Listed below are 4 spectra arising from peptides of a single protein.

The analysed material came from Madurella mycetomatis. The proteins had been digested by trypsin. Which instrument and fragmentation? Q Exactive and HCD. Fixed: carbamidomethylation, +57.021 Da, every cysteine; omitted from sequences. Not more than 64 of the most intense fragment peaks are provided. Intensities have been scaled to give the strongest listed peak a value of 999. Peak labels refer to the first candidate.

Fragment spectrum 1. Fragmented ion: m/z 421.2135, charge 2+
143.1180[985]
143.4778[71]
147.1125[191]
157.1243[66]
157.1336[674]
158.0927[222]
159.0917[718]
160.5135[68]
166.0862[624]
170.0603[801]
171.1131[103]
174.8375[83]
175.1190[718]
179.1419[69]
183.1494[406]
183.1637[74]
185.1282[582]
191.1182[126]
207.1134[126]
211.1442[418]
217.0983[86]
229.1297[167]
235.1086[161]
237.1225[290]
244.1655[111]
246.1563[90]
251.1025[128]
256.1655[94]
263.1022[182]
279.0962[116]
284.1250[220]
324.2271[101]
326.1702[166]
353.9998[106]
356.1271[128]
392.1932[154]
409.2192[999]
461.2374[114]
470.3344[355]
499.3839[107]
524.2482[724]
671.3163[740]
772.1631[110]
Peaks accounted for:
* 175.12 = y1
* 246.16 = y2
* 409.22 = y3
* 524.25 = y4
* 671.32 = y5
* 171.11 = b2
* 158.09 = y1-17
* 229.13 = y2-17
* 392.19 = y3-17
* 143.12 = a2
Candidate peptides:
1. GLFDYAR: 0.99

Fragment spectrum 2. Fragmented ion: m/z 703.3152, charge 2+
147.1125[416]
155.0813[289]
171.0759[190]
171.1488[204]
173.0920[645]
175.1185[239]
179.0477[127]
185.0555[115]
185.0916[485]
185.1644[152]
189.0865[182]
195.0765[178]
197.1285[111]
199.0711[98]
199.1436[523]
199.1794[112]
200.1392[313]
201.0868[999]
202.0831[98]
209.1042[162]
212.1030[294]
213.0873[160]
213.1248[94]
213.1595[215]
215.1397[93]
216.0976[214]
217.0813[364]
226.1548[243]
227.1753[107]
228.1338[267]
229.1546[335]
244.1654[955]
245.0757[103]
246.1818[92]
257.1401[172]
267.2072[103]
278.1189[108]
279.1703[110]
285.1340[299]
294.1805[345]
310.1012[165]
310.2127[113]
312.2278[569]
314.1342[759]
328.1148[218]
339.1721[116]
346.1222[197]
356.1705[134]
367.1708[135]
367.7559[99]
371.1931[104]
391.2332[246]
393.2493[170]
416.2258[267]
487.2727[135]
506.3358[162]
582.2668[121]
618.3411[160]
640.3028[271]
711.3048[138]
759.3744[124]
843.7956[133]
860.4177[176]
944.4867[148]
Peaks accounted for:
* 279.17 = y2
* 416.23 = y3
* 487.27 = y4
* 759.37 = y7
* 860.42 = y8
* 201.09 = b2
* 371.19 = y7-18^2+
* 173.09 = a2
Candidate peptides:
1. AETDETNGTAHFL: 0.99

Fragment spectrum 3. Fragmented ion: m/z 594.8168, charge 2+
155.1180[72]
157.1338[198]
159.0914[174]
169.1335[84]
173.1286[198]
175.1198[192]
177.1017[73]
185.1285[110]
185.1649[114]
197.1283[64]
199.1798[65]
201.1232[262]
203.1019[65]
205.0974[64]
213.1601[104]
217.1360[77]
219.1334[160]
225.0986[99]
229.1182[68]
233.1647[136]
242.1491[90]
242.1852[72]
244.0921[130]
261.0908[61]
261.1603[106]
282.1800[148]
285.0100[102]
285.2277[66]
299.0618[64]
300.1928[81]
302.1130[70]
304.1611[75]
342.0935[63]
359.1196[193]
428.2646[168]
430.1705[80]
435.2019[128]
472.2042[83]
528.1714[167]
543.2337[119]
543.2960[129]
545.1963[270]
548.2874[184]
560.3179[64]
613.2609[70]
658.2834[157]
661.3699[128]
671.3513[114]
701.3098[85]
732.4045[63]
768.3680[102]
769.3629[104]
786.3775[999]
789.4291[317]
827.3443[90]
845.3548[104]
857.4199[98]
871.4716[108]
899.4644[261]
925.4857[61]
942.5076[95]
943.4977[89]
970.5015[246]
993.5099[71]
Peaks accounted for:
* 219.13 = y2
* 242.19 = b2
* 428.26 = b3
* 543.30 = b4
* 671.35 = b5
* 786.38 = b6
* 899.46 = b7
* 970.50 = b8
* 201.12 = y2-18
* 768.37 = b6-18
* 769.36 = b6-17
* 871.47 = a7
* 942.51 = a8
* 359.12 = int(DQD)
* 430.17 = int(WDQ)
* 472.20 = int(DQDI)
* 545.20 = int(WDQD)
* 159.09 = W immonium
Candidate peptides:
1. KLWDQDIAIS: 0.99

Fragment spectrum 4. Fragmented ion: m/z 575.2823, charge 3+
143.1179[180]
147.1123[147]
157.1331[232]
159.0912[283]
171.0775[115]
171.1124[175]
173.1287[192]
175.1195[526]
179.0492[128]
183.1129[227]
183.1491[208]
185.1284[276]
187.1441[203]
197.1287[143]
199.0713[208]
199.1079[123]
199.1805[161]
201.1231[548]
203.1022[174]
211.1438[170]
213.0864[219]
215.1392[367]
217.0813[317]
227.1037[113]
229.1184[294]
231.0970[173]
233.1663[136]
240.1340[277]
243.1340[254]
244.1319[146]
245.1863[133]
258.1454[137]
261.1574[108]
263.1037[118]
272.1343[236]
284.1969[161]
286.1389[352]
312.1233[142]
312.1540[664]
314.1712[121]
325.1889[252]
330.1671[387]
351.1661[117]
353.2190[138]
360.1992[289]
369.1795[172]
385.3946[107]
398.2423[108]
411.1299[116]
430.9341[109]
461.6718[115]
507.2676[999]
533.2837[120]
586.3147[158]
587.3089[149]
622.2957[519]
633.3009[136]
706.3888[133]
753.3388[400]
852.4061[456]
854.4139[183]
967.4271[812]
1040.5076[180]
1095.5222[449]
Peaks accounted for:
* 175.12 = y1
* 360.20 = y3
* 507.27 = y4
* 622.30 = y5
* 753.34 = y6
* 852.41 = y7
* 967.43 = y8
* 1095.52 = y9
* 229.12 = b2
* 286.14 = b3
* 272.13 = y2-17
* 854.41 = b8-18
* 201.12 = a2
* 258.15 = a3
* 143.12 = int(GI-28)
* 171.11 = int(GI)
* 187.14 = int(IT-28)
* 197.13 = int(IT-18)
* 203.10 = int(TE-28)
* 213.09 = int(TE-18)
* 215.14 = int(IT)
* 231.10 = int(TE)
* 263.10 = int(DF)
Candidate peptides:
1. IDGITEKDVMDFANR: 0.99

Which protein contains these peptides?
mitochondrial processing peptidase (MMYC01_208510, A0A175VUV3).

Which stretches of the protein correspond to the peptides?
AETDETNGTAHFL (74-86), IDGITEKDVMDFANR (429-443), KLWDQDIAIS (444-453), GLFDYAR (460-466).

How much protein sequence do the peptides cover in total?
They cover 45 of 475 residues (9%).